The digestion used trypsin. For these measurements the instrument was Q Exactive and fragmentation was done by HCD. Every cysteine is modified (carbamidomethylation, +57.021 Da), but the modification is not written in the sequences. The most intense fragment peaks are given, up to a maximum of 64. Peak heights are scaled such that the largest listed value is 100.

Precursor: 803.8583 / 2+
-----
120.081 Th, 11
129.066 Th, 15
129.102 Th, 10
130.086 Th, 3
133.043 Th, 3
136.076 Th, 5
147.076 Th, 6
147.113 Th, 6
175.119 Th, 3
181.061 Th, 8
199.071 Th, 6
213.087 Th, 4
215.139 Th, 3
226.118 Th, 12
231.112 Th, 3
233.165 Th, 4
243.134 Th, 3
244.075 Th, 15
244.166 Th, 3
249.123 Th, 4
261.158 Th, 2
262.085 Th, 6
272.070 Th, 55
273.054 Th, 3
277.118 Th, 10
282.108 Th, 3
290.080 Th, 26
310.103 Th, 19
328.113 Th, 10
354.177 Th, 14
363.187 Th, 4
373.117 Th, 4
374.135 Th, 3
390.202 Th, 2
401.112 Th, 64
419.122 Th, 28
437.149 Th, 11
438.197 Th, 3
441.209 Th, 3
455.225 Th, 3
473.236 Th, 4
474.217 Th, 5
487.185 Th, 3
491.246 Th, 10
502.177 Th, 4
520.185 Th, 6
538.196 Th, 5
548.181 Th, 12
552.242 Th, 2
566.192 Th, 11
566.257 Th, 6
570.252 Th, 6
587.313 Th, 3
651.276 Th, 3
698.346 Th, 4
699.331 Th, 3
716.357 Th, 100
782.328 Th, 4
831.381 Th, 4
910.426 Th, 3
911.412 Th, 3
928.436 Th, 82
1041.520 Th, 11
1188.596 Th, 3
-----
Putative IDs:
#1 ECEFIPDPQQSEK: 0.99
Modifications: only the fixed ones | Formula: C68H103N17O26S | Calculated mass: 1605.6981 Da | Bond coverage: 9 of 12 | Neutral mass: 1605.702 Da | Stretches of unproven order: E1-C2, P8-Q9, S11-E12
Annotation:
-----
120.081 Th, 11 (imm F)
129.066 Th, 15 (unknown)
129.102 Th, 10 (y1-H2O)
130.086 Th, 3 (y1-NH3)
133.043 Th, 3 (imm C(cam))
136.076 Th, 5 (unknown)
147.076 Th, 6 (unknown)
147.113 Th, 6 (y1)
175.119 Th, 3 (unknown)
181.061 Th, 8 (unknown)
199.071 Th, 6 (unknown)
213.087 Th, 4 (internal PD)
215.139 Th, 3 (unknown)
226.118 Th, 12 (internal PQ)
231.112 Th, 3 (unknown)
233.165 Th, 4 (internal FI-CO)
243.134 Th, 3 (unknown)
244.075 Th, 15 (unknown)
244.166 Th, 3 (unknown)
249.123 Th, 4 (internal EF-CO)
261.158 Th, 2 (internal FI)
262.085 Th, 6 (a2)
272.070 Th, 55 (b2-H2O)
273.054 Th, 3 (unknown)
277.118 Th, 10 (internal EF)
282.108 Th, 3 (unknown)
290.080 Th, 26 (b2)
310.103 Th, 19 (unknown)
328.113 Th, 10 (unknown)
354.177 Th, 14 (internal PQQ)
363.187 Th, 4 (y3)
373.117 Th, 4 (unknown)
374.135 Th, 3 (unknown)
390.202 Th, 2 (internal EFI)
401.112 Th, 64 (b3-H2O)
419.122 Th, 28 (b3)
437.149 Th, 11 (internal CEF)
438.197 Th, 3 (internal PDPQ)
441.209 Th, 3 (internal PQQS)
455.225 Th, 3 (unknown)
473.236 Th, 4 (y4-H2O)
474.217 Th, 5 (y4-NH3)
487.185 Th, 3 (unknown)
491.246 Th, 10 (y4)
502.177 Th, 4 (unknown)
520.185 Th, 6 (unknown)
538.196 Th, 5 (a4)
548.181 Th, 12 (b4-H2O)
552.242 Th, 2 (unknown)
566.192 Th, 11 (b4)
566.257 Th, 6 (internal PDPQQ)
570.252 Th, 6 (internal PQQSE)
587.313 Th, 3 (unknown)
651.276 Th, 3 (unknown)
698.346 Th, 4 (y6-H2O)
699.331 Th, 3 (y6-NH3)
716.357 Th, 100 (y6)
782.328 Th, 4 (unknown)
831.381 Th, 4 (y7)
910.426 Th, 3 (y8-H2O)
911.412 Th, 3 (y8-NH3)
928.436 Th, 82 (y8)
1041.520 Th, 11 (y9)
1188.596 Th, 3 (y10)
-----